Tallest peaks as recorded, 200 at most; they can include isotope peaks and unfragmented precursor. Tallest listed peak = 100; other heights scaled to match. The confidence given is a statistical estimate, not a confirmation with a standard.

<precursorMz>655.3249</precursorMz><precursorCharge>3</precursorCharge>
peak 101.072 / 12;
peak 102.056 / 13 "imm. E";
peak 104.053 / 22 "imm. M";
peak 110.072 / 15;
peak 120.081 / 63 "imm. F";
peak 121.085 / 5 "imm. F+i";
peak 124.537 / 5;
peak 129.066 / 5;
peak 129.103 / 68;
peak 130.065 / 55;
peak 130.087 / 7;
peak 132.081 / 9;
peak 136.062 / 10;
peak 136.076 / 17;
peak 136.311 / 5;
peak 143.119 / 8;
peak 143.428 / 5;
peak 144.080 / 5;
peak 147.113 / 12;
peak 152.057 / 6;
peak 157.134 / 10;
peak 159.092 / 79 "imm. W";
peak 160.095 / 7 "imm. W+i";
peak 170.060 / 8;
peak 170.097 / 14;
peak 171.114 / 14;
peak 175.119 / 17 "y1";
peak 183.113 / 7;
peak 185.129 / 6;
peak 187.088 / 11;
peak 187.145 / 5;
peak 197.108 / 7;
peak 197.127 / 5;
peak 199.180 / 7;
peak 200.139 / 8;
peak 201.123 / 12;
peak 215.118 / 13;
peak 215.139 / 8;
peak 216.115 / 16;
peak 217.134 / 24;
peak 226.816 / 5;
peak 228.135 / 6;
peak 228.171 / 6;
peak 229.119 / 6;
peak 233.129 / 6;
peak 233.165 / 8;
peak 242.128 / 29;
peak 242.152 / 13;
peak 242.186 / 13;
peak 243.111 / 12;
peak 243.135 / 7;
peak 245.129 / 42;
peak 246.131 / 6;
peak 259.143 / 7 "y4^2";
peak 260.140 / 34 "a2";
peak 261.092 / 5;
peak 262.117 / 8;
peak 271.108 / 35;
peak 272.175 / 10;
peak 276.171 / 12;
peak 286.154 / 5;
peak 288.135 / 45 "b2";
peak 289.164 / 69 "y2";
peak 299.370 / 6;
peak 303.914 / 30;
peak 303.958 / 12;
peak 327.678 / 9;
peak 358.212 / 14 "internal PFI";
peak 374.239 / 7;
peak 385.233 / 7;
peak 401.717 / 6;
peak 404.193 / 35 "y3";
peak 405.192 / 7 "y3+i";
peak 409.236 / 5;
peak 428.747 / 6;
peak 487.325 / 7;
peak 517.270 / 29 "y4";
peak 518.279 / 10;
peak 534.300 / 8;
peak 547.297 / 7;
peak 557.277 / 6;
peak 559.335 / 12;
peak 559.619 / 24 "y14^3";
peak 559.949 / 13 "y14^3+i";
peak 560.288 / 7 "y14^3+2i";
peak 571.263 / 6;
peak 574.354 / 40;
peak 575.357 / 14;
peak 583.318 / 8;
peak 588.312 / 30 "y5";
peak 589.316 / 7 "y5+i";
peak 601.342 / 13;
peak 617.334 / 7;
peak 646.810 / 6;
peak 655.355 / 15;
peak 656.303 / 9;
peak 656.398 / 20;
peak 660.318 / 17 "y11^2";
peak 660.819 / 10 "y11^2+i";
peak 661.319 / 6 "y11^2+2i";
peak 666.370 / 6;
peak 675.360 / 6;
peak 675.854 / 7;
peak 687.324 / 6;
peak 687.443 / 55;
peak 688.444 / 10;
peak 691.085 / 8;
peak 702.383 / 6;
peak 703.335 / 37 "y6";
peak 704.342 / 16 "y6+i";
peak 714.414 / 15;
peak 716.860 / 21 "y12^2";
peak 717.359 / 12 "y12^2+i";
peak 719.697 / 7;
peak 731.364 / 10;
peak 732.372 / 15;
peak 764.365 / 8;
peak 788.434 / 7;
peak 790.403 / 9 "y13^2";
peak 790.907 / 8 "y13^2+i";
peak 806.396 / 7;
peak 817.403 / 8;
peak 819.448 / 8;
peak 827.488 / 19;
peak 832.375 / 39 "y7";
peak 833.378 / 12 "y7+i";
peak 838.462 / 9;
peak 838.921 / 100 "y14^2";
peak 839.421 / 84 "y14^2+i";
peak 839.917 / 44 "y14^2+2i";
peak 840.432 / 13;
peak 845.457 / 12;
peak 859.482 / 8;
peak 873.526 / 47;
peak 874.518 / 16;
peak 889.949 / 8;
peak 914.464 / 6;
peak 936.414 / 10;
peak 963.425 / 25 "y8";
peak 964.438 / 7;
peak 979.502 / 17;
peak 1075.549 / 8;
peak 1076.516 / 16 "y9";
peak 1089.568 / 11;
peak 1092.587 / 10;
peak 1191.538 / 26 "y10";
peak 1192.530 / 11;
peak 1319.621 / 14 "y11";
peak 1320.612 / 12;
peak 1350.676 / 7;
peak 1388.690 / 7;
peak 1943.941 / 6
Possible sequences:
- WTPFIKDIMEDAIDNR (confidence 0.99)
Calculated monoisotopic mass: 1962.9509 Da
Bonds covered: 14 of 15
Source protein: Syntaxin-binding protein 3 (Stxbp3, Q60770)
Residues: 474-489
Measured neutral mass: 1962.953 Da
Looks chimeric with: FKIFNTNNLWISLGAVK, 3+, precursor 655.70. Ions: y1 147.113, b2 276.171, y4 374.239, y5 487.325, y6 574.354, y7 687.443, y8 873.526, b8 979.502, b9 1092.587

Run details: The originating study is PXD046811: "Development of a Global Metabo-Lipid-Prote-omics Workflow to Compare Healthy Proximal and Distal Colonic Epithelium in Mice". Taxon: Mus musculus. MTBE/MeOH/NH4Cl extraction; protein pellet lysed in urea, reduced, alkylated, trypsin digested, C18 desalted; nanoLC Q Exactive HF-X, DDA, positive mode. Recorded for this sample: genotype: wild type; health: healthy. Digest: trypsin. Fragment spectra were generated by HCD and measured on Q Exactive HF-X.